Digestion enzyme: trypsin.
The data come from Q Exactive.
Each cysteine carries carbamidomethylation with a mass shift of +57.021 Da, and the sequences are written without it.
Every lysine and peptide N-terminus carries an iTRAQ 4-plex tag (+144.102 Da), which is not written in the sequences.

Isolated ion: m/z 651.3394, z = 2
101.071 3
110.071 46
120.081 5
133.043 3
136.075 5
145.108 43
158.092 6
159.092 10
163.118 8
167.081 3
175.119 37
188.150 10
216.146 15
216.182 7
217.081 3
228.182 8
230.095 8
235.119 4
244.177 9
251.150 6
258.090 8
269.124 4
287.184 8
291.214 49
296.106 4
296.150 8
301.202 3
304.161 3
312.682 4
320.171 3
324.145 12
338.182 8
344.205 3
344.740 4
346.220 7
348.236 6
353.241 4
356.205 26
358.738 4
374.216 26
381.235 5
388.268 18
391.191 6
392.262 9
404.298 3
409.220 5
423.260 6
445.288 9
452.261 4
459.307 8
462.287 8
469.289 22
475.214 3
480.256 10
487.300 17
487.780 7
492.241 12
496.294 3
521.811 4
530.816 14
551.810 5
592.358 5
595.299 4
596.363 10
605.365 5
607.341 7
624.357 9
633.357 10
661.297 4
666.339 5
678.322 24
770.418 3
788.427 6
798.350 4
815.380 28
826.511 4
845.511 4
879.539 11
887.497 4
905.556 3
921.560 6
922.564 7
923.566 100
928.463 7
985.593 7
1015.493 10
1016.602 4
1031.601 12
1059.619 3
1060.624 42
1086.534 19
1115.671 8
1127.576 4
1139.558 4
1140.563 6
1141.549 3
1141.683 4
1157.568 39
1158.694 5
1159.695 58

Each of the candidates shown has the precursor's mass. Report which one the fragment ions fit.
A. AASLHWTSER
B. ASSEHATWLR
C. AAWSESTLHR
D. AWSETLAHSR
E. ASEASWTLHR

A - AASLHWTSER.

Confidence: almost certain, 99%
Annotated peaks: 110.071 [immonium H] | 145.108 [cleaved tag] | 158.092 [y1-NH3] | 159.092 [immonium W] | 175.119 [y1] | 188.150 [a1] | 216.146 [b1] | 287.184 [b2] | 304.161 [y2] | 312.682 [b5^2] | 320.171 [int. SLH-H2O] | 338.182 [int. SLH] | 346.220 [a3] | 356.205 [b3-H2O] | 374.216 [b3] | 391.191 [y3] | 409.220 [int. ASLH] | 459.307 [a4] | 469.289 [b4-H2O] | 475.214 [y4-NH3] | 487.300 [b4] | 492.241 [y4] | 596.363 [a5] | 624.357 [b5] | 661.297 [y5-NH3] | 678.322 [y5] | 798.350 [y6-NH3] | 815.380 [y6] | 928.463 [y7] | 1015.493 [y8] | 1086.534 [y9]